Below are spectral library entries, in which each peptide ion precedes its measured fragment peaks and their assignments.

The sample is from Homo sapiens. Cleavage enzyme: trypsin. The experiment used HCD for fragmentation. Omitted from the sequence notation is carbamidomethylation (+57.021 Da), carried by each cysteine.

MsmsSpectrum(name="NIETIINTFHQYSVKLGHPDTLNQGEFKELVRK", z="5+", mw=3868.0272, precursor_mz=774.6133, mz=np.array([326.170, 344.181, 357.176, 460.289, 515.363, 644.407, 772.505, 781.440, 797.418, 797.668, 821.434, 825.446, 825.688, 825.936, 853.959, 854.206, 875.211, 878.970, 879.220, 879.469, 887.478, 896.474, 902.973, 906.738, 906.978, 907.228, 911.233, 911.481, 911.733, 919.571, 941.840, 942.161, 984.513, 1024.539, 1041.058, 1062.557, 1100.244, 1105.624, 1347.737, 1773.939]), intensity=np.array([34, 24, 23, 18, 15, 38, 19, 16, 26, 17, 19, 25, 66, 61, 27, 16, 17, 30, 41, 64, 100, 16, 16, 17, 54, 55, 27, 58, 58, 28, 24, 36, 25, 17, 17, 41, 23, 42, 14, 17]), annotation=["IET-H2O internal", "IET internal", "b3+", "y7++", "y4+", "y5+", "y6+", "y13++", "", "", "", "", "", "", "", "", "", "y15-NH3++", "", "b23+++", "y15++", "", "", "", "", "", "", "", "", "y7+", "y24+++", "", "y17++", "y26+++", "y18++", "y27+++", "y28+++", "y9+", "y11+", "y15+"])
Assignment confidence: 0.99